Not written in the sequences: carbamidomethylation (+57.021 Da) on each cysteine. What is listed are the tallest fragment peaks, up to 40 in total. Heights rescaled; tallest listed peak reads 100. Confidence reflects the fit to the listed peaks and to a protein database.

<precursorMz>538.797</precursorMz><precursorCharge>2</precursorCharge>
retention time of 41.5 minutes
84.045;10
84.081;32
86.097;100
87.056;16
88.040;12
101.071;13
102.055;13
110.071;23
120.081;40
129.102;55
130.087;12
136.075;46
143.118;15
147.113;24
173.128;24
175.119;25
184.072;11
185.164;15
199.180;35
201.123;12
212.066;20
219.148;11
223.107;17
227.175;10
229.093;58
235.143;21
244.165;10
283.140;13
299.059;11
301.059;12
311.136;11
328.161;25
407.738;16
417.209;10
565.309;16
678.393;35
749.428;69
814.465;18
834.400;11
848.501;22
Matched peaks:
84.05: imm(Q-NH3)
86.10: imm(L/I)
87.06: a1
101.07: imm(Q)
136.08: imm(Y)
175.12: y1
212.07: b2-NH3
229.09: b2
311.14: b3-NH3
328.16: b3
565.31: y4
678.39: y5
749.43: y6
848.50: y7
Sequence: NNVALQYVR (high)
PTMs: none
Elemental formula: C47H77N15O14
Calculated mass: 1075.5774 Da
Explained intensity: 49%
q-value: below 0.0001
Protein's organism: Nasonia vitripennis
Precursor neutral mass: 1075.579 Da
Order taken from the database: Q6-V8

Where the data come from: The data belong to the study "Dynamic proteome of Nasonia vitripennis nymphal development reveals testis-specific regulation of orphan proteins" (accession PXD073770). The sample derives from Nasonia vitripennis. The proteins were cleaved with trypsin. Measurements were performed with Q Exactive HF as the instrument.